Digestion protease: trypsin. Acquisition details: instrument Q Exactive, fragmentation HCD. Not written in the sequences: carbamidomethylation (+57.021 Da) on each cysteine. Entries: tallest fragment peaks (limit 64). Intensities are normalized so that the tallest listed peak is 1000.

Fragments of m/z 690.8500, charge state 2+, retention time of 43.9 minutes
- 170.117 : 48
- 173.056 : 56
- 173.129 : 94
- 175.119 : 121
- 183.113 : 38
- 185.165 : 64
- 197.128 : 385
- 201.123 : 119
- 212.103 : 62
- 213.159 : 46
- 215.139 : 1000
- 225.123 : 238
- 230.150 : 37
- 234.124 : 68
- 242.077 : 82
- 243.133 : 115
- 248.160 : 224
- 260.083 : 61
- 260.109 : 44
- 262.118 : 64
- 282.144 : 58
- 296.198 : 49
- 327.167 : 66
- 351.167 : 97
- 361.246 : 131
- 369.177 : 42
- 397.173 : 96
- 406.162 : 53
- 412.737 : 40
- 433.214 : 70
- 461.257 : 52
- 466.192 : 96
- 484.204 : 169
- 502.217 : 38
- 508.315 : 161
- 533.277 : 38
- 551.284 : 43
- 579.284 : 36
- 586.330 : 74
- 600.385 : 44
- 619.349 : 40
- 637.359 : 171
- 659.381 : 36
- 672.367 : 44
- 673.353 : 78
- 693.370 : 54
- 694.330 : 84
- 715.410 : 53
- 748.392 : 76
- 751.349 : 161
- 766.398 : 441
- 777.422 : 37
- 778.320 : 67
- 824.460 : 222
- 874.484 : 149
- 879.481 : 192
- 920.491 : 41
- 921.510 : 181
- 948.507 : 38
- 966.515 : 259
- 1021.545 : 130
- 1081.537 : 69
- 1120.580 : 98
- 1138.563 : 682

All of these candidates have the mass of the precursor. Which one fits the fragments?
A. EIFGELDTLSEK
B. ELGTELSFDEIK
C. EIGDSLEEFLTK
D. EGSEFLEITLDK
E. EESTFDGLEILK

Answer: C
Series b and y, matched ions: 2 for A, 3 for B, 11 for C, 0 for D and 0 for E.

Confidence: confident
Labelled peaks: [(173.056, "internal GD"), (173.129, "internal SL-CO"), (183.113, "internal SL-H2O"), (201.123, "internal SL"), (215.139, "a2"), (225.123, "b2-H2O"), (230.150, "y2-H2O"), (243.133, "b2"), (248.160, "y2"), (282.144, "b3-H2O"), (361.246, "y3"), (397.173, "b4-H2O"), (406.162, "internal EEF"), (484.204, "b5-H2O"), (502.217, "b5"), (508.315, "y4"), (619.349, "y5-H2O"), (637.359, "y5"), (748.392, "y6-H2O"), (766.398, "y6"), (879.481, "y7"), (948.507, "y8-H2O"), (966.515, "y8"), (1081.537, "y9"), (1138.563, "y10")]